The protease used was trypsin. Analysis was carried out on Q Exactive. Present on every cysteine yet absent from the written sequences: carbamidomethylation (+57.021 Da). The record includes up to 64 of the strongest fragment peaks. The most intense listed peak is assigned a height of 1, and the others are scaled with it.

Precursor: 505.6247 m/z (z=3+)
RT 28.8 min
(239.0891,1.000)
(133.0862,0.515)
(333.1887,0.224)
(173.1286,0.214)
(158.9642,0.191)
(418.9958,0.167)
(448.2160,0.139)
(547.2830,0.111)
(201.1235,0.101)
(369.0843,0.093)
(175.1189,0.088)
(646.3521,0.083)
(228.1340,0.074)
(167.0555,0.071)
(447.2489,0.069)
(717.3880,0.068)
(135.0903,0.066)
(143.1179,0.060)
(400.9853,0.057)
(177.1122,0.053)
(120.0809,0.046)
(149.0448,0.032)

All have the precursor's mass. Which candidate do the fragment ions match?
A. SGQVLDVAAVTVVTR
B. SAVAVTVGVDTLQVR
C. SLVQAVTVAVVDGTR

(C)

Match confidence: almost certain, 99%
Peak labels:
a2 173.13
y1 175.12
b2 201.12
y3 333.19
y4 448.22
y5 547.28
y6 646.35
y7 717.39